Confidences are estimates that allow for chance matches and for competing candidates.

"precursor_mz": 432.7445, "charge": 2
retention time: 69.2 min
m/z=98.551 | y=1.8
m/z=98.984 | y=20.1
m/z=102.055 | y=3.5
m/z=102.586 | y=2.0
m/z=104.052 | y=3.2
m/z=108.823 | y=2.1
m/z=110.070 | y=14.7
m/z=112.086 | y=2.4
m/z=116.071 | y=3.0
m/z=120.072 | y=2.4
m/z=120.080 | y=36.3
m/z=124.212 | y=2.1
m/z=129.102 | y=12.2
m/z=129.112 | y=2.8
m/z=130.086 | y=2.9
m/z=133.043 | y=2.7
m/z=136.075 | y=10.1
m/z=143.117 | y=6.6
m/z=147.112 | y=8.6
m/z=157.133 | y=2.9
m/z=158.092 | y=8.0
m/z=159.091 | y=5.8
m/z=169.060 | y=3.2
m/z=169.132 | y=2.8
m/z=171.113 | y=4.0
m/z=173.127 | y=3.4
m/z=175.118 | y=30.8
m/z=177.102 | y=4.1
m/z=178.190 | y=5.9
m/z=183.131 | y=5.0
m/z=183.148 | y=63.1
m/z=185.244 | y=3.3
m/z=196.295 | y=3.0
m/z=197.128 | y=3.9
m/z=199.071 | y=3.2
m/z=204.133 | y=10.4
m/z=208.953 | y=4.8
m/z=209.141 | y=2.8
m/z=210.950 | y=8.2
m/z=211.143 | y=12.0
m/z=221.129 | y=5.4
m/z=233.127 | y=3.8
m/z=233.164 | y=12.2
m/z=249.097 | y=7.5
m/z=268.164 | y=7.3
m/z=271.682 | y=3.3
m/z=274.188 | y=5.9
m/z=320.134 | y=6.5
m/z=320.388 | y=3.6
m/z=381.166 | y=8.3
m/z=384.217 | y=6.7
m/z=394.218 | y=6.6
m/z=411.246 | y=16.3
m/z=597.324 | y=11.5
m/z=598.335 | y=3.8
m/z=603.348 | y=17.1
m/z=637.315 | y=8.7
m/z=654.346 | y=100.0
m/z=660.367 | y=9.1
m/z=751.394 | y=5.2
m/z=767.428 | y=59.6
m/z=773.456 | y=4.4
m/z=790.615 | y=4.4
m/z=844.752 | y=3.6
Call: PLGWHVR (prob. 99%)
Formula: C41H61N13O8
Calculated mass: 863.4766 Da
Cleavages seen: 6 of 6
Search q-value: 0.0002
Order not shown by the fragments: none
Interpreted peaks:
110.070 H immonium
112.086 R-NH3 immonium
129.112 R immonium
143.117 internal LG-CO
158.092 y1-NH3
159.091 W immonium
171.113 internal LG
175.118 y1
183.148 a2
211.143 b2
268.164 b3
274.188 y2
381.166 internal GWH
384.217 y6^2+
394.218 y3-NH3
411.246 y3
597.324 y4
637.315 y5-NH3
654.346 y5
767.428 y6

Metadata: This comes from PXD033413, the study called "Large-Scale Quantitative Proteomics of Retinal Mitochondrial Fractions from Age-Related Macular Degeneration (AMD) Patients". The sample was obtained from Homo sapiens. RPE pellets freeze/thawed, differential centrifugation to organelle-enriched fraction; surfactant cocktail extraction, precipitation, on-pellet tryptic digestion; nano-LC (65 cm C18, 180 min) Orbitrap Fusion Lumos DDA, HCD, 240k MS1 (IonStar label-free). Experimental condition: material: retinal pigment epithelium, organelle-enriched fraction; clinical group: early AMD (Minnesota Grading System stage 2). Proteins were digested with trypsin. Recorded on Orbitrap Fusion Lumos.